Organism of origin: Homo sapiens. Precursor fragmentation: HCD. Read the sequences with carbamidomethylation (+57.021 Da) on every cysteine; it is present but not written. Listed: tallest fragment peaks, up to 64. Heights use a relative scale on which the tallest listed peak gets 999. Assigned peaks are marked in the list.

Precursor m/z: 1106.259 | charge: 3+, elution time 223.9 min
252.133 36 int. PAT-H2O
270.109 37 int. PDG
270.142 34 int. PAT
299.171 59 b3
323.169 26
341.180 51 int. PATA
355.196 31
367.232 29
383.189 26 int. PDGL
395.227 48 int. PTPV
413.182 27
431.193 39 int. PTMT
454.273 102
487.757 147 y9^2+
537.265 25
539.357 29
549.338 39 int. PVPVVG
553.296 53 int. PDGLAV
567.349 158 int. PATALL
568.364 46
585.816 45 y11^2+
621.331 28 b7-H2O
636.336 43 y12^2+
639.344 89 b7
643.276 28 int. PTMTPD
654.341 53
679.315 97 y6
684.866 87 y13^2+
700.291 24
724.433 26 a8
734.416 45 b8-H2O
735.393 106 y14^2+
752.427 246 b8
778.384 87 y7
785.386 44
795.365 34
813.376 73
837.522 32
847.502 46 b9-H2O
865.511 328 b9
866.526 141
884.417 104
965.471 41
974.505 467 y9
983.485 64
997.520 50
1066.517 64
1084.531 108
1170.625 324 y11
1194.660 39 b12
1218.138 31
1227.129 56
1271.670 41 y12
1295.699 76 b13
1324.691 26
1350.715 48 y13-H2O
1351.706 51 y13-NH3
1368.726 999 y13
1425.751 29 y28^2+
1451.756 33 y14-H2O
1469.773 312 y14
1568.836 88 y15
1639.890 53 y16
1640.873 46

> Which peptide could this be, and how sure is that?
{"GQIPATALLPTMTPDGLAVTPTPVPVVGSQMTR": "99%"}